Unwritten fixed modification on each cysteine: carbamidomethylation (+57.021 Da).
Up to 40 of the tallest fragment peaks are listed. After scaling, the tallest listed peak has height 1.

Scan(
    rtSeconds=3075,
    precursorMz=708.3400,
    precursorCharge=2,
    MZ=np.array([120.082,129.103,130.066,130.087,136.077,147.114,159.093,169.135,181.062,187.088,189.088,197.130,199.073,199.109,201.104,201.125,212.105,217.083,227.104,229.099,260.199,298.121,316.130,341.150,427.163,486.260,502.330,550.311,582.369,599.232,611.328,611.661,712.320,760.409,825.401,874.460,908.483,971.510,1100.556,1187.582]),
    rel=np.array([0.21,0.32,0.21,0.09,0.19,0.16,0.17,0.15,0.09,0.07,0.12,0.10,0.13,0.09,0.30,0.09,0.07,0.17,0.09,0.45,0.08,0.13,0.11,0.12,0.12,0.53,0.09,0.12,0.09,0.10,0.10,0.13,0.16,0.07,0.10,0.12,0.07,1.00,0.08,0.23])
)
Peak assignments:
147.114,y1 +K
260.199,y2 +I
502.330,y4 +EL
760.409,y6 +EE
874.460,y7 +N
971.510,y8 +P
486.260,y8²⁺
1100.556,y9 +E
1187.582,y10 +S
229.099,b1 +(ac)-W
316.130,b2 +S
129.103,y1-H2O
130.087,y1-NH3
298.121,b2-H2O
427.163,b3-H2O
201.104,a1
189.088,int(SE-CO)
199.073,int(SE-H2O)
199.109,int(EP-CO)
212.105,int(PN)
217.083,int(SE)
227.104,int(EP)
341.150,int(EPN)
599.232,int(PNEEE)
712.320,int(PNEEEL)
159.093,imm(W)
Ranked matches:
#1 (ac)-WSEPNEEELIK (prob. 99%)
Calculated monoisotopic mass: 1414.6616 Da; Error: +2.7 ppm; Cleavages seen: 8 of 10; Protein's organism: Homo sapiens; Observed mass: 1414.665 Da; Order taken from the database: E8-L9

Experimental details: The origin of the sample is Homo sapiens. The digestion used trypsin. The peptide ions were fragmented by HCD.